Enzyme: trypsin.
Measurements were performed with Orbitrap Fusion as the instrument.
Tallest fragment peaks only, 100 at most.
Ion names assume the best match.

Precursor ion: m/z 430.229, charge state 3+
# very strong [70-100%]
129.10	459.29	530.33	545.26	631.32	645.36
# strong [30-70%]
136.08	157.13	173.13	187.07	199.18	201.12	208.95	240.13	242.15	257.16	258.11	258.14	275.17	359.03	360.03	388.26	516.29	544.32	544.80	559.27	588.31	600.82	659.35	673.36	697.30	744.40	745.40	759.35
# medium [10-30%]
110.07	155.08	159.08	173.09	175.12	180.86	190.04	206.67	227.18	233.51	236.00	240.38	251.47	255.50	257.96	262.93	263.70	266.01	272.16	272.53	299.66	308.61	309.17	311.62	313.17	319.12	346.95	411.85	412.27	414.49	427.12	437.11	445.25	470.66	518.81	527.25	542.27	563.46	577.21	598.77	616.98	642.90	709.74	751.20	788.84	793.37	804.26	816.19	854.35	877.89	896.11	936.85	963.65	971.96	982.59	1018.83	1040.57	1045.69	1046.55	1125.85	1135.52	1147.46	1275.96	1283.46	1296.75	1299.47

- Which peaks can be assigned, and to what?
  {"275.17": "y2 +QK", "388.26": "y3 +I", "459.29": "y4 +A", "530.33": "y5 +A", "645.36": "y6 +D", "544.80": "y10++", "545.26": "b5", "759.35": "b7 +VD", "129.10": "y1-H2O", "257.16": "y2-H2O", "258.14": "y2-NH3", "527.25": "b5-H2O", "173.09": "a2", "258.11": "internal DAA"}

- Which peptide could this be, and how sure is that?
  AEKSEVDAAIQK - very high
Likely interfering peptide: ILDAAAQR (2+), giving y1 175.12, b2 227.18, y4 445.25, y5 516.29, y6 631.32, y7 744.40